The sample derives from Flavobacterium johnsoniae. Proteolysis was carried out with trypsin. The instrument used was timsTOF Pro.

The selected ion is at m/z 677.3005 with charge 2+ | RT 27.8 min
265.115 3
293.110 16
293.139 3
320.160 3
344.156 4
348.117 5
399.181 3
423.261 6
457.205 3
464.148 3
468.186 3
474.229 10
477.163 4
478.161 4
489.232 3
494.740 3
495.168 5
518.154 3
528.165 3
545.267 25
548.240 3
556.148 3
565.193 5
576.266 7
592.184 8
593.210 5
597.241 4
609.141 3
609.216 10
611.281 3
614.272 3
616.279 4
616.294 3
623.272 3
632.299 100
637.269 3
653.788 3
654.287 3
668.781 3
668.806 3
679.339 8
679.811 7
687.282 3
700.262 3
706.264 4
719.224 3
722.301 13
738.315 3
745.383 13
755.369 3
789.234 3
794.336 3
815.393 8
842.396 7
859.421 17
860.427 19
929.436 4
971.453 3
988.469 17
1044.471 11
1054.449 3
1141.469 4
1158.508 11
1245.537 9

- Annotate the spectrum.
  y4 at 474.229, y5 +A at 545.267, y6 +S at 632.299, y7 +L at 745.383, y8 +N at 859.421, y9 +E at 988.469, y9²⁺ at 494.740, y10²⁺ +Y at 576.266, b4 at 495.168, b5 +N at 609.216, b6 +L at 722.301, y4-NH3 at 457.205, y8-NH3 at 842.396, y9-NH3 at 971.453, y11-NH3²⁺ at 611.281, b3-H2O at 348.117, b4-H2O at 477.163, b5-NH3 at 592.184, precursor-NH3²⁺ at 668.781, YE internal at 293.110

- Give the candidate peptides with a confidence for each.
  DSYENLSADSPR
Assignment confidence: 0.99

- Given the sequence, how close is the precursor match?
  m/z calculated: 677.2995. Resulting error: +1.5 ppm.

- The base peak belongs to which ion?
  The peak at m/z 632.299 is the ion y6, which here means the last 6 residues (SADSPR), charge 1+.